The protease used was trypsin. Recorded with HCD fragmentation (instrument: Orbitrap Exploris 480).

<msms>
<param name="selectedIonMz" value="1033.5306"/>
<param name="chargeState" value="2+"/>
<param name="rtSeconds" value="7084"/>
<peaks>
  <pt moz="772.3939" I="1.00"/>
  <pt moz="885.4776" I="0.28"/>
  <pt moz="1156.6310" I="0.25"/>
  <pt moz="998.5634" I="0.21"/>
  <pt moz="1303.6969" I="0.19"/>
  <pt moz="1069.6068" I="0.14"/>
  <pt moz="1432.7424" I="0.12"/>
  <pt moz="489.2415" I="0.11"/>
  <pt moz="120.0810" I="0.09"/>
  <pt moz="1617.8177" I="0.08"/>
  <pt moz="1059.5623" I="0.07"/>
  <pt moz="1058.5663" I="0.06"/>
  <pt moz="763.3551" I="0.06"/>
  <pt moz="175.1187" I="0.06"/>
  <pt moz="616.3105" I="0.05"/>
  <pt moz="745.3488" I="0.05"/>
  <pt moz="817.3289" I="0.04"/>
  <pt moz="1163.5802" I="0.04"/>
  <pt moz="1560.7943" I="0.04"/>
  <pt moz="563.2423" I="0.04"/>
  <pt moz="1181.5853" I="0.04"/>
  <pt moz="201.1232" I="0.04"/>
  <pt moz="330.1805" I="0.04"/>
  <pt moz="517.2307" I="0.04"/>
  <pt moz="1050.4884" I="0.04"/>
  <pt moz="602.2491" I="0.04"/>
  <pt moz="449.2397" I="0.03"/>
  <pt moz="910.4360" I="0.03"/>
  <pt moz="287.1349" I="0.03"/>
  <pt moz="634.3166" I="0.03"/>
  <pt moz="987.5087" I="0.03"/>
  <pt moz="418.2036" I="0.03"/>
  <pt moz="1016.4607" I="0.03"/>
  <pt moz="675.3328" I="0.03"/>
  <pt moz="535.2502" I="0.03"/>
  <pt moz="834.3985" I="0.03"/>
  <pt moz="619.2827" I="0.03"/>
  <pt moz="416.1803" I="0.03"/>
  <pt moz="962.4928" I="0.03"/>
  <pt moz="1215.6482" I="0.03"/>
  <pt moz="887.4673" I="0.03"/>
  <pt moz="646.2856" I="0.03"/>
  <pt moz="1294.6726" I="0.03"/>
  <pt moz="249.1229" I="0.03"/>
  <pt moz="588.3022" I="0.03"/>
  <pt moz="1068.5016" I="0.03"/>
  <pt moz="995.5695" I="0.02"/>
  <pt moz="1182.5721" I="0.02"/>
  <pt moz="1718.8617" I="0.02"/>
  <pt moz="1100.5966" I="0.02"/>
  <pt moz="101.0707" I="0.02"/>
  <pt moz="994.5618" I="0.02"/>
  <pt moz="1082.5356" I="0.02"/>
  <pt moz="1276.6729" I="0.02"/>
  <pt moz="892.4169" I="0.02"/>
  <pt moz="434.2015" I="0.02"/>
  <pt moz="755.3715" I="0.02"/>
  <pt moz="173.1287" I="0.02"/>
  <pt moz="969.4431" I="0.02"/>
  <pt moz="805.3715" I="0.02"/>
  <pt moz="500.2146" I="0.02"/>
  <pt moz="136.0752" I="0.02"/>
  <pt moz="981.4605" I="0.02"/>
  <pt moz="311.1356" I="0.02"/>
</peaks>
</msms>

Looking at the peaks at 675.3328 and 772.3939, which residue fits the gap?
Taking the difference yields 97.0611, in agreement with proline (P), residue mass 97.0528.

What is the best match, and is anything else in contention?
1. VTFTGQEFSALLPSVANER (almost certain, 99%)

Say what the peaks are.
Q immonium (101.0707) | F immonium (120.0810) | a2 (173.1287) | y1 (175.1187) | b2 (201.1232) | internal-TF (249.1229) | y2-NH3 (287.1349) | b3-H2O (330.1805) | internal-TGQE (416.1803) | y3 (418.2036) | internal-FTGQ (434.2015) | b4 (449.2397) | y4 (489.2415) | y5 (588.3022) | b6-H2O (616.3105) | b6 (634.3166) | y6 (675.3328) | b7-H2O (745.3488) | y7-NH3 (755.3715) | b7 (763.3551) | y7 (772.3939) | y8 (885.4776) | b8-H2O (892.4169) | b8 (910.4360) | y9 (998.5634) | b10-H2O (1050.4884) | b10 (1068.5016) | y10 (1069.6068) | y11 (1156.6310) | b11-H2O (1163.5802) | b11 (1181.5853) | b12-H2O (1276.6729) | b12 (1294.6726) | y12 (1303.6969) | y13 (1432.7424) | y14 (1560.7943) | y15 (1617.8177) | y16 (1718.8617)

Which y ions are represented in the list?
y1, y3, y4, y5, y6, y7, y8, y9, y10, y11, y12, y13, y14, y15 and y16.

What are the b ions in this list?
b2, b4, b6, b7, b8, b10, b11 and b12.

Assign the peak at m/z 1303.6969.
Identity of m/z 1303.6969: y12 - the last 12 residues (FSALLPSVANER), charge 1+.